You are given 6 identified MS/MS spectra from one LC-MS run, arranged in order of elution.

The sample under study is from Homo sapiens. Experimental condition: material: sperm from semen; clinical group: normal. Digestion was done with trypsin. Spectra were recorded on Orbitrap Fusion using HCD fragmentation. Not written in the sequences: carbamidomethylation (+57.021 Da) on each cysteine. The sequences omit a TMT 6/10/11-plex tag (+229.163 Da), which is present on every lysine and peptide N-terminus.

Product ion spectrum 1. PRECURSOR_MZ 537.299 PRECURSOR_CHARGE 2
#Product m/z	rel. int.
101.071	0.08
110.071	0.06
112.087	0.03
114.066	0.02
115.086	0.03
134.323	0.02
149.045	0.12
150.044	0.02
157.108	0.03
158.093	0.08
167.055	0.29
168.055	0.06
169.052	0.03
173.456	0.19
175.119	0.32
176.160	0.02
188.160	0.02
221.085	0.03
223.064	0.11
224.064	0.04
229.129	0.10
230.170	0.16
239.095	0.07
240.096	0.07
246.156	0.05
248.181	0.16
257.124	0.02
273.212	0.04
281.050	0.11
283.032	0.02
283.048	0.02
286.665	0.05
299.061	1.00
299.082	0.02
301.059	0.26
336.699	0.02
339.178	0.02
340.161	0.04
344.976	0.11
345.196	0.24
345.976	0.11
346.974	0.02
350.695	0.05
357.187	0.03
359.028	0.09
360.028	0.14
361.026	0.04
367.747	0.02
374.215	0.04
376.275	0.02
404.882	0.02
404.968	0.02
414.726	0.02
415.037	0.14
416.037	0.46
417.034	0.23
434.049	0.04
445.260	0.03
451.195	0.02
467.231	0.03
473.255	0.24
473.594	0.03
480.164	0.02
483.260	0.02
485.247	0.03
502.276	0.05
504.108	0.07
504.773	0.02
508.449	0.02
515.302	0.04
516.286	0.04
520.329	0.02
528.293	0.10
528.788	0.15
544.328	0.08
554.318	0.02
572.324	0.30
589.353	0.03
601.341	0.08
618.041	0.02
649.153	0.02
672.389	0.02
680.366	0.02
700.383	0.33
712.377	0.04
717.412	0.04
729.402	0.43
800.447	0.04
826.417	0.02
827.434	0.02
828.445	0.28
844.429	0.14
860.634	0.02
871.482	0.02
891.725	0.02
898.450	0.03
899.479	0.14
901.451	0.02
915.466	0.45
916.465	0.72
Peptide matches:
1. DQVQQAR [99%]
Theoretical neutral mass: 1072.5828 Da | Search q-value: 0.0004 | Species: Homo sapiens
Fragment ions: y6 at 729.402, b4 at 700.383, y1 at 175.119, b3 at 572.324, b5 at 828.445, b2 at 473.255, b1 at 345.196, whole tag at 230.170, p-17^2 at 528.788, b6 at 899.479, p-18^2 at 528.293, y2-17 at 229.129, y1-17 at 158.093, y5 at 601.341, a3 at 544.328, imm Q at 101.071, y2 at 246.156, y4 at 502.276, y6-17 at 712.377, a5 at 800.447, y3 at 374.215, imm R-17 at 112.087, y4-17 at 485.247, y3-17 at 357.187, a2 at 445.260, y1-18 at 157.108, a4 at 672.389, a6 at 871.482, b3-18 at 554.318

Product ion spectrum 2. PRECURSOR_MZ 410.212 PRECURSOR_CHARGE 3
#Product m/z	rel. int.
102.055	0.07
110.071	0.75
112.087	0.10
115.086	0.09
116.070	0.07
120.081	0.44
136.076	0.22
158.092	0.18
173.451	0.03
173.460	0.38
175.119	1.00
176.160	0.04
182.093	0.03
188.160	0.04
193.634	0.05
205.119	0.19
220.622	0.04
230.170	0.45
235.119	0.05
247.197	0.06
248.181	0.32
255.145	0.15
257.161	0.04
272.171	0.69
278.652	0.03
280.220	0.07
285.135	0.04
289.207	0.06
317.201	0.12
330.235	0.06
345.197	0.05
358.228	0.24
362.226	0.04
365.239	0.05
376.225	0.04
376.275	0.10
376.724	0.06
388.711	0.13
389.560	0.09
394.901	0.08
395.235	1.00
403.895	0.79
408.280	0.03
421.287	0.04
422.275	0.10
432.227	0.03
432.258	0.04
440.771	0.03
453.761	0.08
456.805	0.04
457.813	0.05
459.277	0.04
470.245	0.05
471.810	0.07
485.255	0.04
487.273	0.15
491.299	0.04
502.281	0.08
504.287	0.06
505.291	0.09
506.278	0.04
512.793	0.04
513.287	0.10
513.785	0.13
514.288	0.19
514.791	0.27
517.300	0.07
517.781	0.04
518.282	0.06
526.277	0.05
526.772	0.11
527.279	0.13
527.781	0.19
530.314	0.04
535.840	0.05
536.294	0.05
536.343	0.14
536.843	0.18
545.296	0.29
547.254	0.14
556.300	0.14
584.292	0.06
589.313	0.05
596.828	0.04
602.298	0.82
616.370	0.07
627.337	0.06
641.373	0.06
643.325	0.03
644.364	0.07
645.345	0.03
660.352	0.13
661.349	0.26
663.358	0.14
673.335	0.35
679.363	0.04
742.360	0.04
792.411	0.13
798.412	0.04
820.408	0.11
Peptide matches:
1. QEDAFHPR [90%]
Theoretical neutral mass: 1227.6199 Da | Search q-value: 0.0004 | Species: Homo sapiens
Fragment ions: y1 at 175.119, b3 at 602.298, imm H at 110.071, y2 at 272.171, whole tag at 230.170, imm F at 120.081, b4 at 673.335, b1 at 358.228, y3^2 at 205.119, y1-17 at 158.092, b2 at 487.273, y2-17 at 255.145, y4 at 556.300, a5 at 792.411, b5 at 820.408, imm R-17 at 112.087, imm E at 102.055, b3-18 at 584.292, y5 at 627.337, a1 at 330.235, b2-17 at 470.245, a2 at 459.277, y6 at 742.360, y4^2 at 278.652, a4 at 645.345

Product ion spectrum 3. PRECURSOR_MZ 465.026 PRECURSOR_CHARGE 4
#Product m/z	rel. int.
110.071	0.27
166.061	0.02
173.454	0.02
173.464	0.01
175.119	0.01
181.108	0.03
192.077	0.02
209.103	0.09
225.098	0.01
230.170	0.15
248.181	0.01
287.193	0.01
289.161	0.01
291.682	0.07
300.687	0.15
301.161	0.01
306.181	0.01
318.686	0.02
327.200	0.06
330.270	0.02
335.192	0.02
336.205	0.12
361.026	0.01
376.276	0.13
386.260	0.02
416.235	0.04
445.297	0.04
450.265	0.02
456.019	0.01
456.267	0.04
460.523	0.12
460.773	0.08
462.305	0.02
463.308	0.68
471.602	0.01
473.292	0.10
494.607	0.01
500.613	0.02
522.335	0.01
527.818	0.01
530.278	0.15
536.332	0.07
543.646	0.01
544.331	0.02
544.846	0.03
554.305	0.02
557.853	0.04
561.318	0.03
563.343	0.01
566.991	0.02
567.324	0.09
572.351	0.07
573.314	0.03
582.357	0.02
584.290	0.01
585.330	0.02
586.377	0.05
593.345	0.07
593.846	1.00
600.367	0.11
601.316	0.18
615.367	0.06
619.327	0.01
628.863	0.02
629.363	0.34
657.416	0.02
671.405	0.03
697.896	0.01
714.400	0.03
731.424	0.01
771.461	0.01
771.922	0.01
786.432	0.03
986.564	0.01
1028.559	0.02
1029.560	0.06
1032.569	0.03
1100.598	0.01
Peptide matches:
1. GENALKDAHSK [99%]
Theoretical neutral mass: 1856.0724 Da | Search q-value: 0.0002 | Species: Homo sapiens
Fragment ions: b7^2 at 593.846, y2 at 463.308, b8^2 at 629.363, imm H at 110.071, b4 at 601.316, b3 at 530.278, y3^2 at 300.687, whole tag at 230.170, y1 at 376.276, y4^2 at 336.205, p-18^4 at 460.523, y3 at 600.367, int KD at 473.292, int AH at 209.103, p-17^4 at 460.773, b6^2 at 536.332, y6^2 at 572.351, y3-18^2 at 291.682, y4-18^2 at 327.200, int LKD at 586.377, b2 at 416.235, y2-18 at 445.297, y5 at 786.432, int AH-28 at 181.108, y4 at 671.405, b5 at 714.400, y3-18 at 582.357, int KDA at 544.331, int ALKD at 657.416, b7-17^2 at 585.330, b10^3 at 494.607, b9^2 at 697.896, int HS at 225.098, b4-17 at 584.290, y6-18^2 at 563.343, b6-17^2 at 527.818, b1 at 287.193

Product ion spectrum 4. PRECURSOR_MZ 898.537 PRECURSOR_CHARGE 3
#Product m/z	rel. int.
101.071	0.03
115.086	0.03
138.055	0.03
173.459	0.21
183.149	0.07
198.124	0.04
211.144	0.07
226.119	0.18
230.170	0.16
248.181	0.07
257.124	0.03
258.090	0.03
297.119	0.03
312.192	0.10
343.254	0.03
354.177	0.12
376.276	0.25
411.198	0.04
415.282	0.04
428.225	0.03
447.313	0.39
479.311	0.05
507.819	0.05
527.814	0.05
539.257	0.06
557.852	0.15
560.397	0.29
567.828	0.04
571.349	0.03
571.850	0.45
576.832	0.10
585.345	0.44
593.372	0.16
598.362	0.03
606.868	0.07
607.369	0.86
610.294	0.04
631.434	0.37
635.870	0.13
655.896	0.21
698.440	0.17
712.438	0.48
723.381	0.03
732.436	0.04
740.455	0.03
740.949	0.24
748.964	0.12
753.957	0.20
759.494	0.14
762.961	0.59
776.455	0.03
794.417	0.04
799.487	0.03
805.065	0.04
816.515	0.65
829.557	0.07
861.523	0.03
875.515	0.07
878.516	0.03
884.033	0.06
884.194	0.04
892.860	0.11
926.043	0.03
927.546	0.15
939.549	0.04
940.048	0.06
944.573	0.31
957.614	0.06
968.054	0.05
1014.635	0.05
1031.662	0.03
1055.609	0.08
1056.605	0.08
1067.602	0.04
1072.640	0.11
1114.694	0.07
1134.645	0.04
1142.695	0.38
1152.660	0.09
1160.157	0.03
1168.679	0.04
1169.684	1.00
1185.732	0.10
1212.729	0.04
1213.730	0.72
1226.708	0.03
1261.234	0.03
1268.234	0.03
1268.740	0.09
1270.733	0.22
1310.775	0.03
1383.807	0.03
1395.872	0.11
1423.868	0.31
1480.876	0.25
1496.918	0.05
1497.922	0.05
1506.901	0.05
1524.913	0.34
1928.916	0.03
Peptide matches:
1. LKEQGQAPITPQQGQALAK [99%]
Theoretical neutral mass: 2692.5844 Da | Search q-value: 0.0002 | Species: Homo sapiens
Fragment ions: y9 at 1169.684, b7^2 at 607.369, b7 at 1213.730, y6 at 816.515, b10^2 at 762.961, b9^2 at 712.438, b6^2 at 571.850, y9^2 at 585.345, y2 at 447.313, b6 at 1142.695, y4 at 631.434, b10 at 1524.913, y7 at 944.573, b9 at 1423.868, y3 at 560.397, y12 at 1480.876, y1 at 376.276, y10 at 1270.733, b8^2 at 655.896, b10-18^2 at 753.957, int PQ at 226.119, whole tag at 230.170, y7-17 at 927.546, y5 at 759.494, y10^2 at 635.870, int PQQ at 354.177, y8 at 1072.640, a9 at 1395.872, p-17^3 at 892.860, y9-17^2 at 576.832, a7 at 1185.732, int PIT at 312.192, y9-17 at 1152.660, y8-17+i at 1056.605, y8-17 at 1055.609, a6 at 1114.694, b12^2 at 875.515, int PI-28 at 183.149, int PI at 211.144, b3 at 829.557, b13^2+i at 940.048, b4 at 957.614, int PQQGQ at 539.257, a10+i at 1497.922, b5^2 at 507.819, b14^2 at 968.054, b4^2 at 479.311, b10-18 at 1506.901, a10 at 1496.918, b5 at 1014.635, b13^2 at 939.549, b3^2 at 415.282, int PQQG at 411.198, int PQ-28 at 198.124, int PQQGQA at 610.294, b16^2 at 1067.602, b8 at 1310.775, y6-17 at 799.487, b1 at 343.254, b7-18^2 at 598.362, imm Q at 101.071, y11 at 1383.807, y13^2 at 776.455, int QQ at 257.124

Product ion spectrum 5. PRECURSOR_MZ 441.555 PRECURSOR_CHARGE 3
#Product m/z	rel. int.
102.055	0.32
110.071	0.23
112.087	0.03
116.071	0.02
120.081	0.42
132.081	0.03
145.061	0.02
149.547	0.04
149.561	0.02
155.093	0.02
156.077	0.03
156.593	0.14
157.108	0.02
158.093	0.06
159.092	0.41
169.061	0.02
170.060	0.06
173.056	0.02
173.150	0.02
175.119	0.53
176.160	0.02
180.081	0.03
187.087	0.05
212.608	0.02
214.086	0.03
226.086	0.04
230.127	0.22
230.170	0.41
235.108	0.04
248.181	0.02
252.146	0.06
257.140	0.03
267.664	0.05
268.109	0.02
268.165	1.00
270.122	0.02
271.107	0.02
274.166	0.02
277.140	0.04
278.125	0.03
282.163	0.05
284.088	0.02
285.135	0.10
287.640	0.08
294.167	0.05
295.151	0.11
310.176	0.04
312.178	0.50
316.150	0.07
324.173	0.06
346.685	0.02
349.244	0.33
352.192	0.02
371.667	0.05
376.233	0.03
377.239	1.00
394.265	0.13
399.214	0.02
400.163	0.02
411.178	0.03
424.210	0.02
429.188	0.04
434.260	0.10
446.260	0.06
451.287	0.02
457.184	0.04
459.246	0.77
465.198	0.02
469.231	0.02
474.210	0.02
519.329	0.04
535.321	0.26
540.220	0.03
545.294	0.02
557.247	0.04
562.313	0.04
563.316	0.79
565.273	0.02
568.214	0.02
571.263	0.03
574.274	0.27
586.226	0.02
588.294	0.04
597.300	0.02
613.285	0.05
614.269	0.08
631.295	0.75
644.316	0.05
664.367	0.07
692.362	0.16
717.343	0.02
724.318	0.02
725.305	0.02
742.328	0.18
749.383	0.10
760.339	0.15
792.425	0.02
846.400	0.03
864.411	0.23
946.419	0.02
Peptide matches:
1. FWEGDFHR [99%]
Theoretical neutral mass: 1321.6407 Da | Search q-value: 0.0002 | Species: Homo sapiens
Fragment ions: b1 at 377.239, b2 at 563.316, y3 at 459.246, y5 at 631.295, y1 at 175.119, y2 at 312.178, imm F at 120.081, whole tag at 230.170, imm W at 159.092, a1 at 349.244, imm E at 102.055, y4 at 574.274, a2 at 535.321, b5 at 864.411, imm H at 110.071, y3^2 at 230.127, y6-18 at 742.328, b3 at 692.362, y6 at 760.339, y2^2 at 156.593, y2-17 at 295.151, int FH at 285.135, b4 at 749.383, y4^2 at 287.640, y5-17 at 614.269, y5^2 at 316.150, a3 at 664.367, y1-17 at 158.093, y6-18^2 at 371.667, y2-18 at 294.167, y5-18 at 613.285, y4-17 at 557.247, int GDFH at 457.184, int FH-28 at 257.140, b5-18 at 846.400, imm R-17 at 112.087, int GD at 173.056, int DFH at 400.163, y1-18 at 157.108, y7-17^2 at 465.198, y7 at 946.419, int GD-28 at 145.061

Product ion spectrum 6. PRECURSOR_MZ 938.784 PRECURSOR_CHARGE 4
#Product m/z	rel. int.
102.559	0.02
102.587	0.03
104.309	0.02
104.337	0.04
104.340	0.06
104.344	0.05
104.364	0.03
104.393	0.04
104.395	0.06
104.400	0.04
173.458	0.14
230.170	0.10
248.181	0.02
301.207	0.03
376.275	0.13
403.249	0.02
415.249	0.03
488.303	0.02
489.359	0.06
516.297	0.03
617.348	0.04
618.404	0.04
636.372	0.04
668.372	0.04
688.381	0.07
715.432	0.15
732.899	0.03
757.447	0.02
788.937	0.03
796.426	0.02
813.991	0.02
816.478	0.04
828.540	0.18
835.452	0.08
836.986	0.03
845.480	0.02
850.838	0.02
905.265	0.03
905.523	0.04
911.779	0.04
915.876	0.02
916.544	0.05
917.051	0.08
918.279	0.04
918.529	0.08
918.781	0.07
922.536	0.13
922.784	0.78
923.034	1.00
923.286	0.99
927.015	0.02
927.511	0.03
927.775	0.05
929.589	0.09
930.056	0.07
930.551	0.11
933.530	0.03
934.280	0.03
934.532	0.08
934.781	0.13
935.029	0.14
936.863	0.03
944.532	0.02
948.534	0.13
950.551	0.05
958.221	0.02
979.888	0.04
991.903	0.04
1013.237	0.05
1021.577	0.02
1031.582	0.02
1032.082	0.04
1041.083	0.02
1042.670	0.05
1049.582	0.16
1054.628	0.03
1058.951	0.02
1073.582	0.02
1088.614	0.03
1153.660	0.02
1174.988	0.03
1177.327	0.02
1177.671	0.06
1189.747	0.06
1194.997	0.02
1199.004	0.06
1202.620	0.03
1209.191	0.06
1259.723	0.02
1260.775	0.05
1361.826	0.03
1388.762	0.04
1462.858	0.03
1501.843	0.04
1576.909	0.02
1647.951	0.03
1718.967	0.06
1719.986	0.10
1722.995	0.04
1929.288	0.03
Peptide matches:
1. SNM[Oxidation]ATLKDQLIYNLLKEEQTPQNK [90%]
Theoretical neutral mass: 3751.1001 Da | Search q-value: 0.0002 | Species: Homo sapiens
Fragment ions: p-64^4+i at 923.034, p-64^4+2i at 923.286, p-64^4 at 922.784, y4 at 715.432, p-17^4+2i at 935.029, p-17^4+i at 934.781, y1 at 376.275, whole tag at 230.170, p-17^4 at 934.532, y13^3 at 688.381, y16^2 at 1209.191, b20^3 at 1013.237, y12^2 at 950.551, y5 at 816.478, y13^2 at 1032.082, b8^2 at 668.372, b10^2 at 788.937, p-18^4 at 934.280, b18^3 at 936.863, y6-17 at 927.511, y8 at 1202.620, y10^2 at 836.986, y14^2 at 1088.614, a2 at 403.249, y21^3 at 1058.951, b14-18^2 at 1031.582, y6 at 944.532, y7 at 1073.582, b16^3 at 850.838, b11^2 at 845.480, b12^2 at 927.015
Looks chimeric with: ANTTAFLTPLEIK (2+), giving b2 at 415.249, y2 at 489.359, b3 at 516.297, b4 at 617.348, y3 at 618.404, y5 at 828.540, b6 at 835.452, y6 at 929.589, b7 at 948.534, y7 at 1042.670, b8 at 1049.582, y8 at 1189.747, b10 at 1259.723, y9 at 1260.775, y10 at 1361.826, b11 at 1388.762, b12 at 1501.843, y12 at 1576.909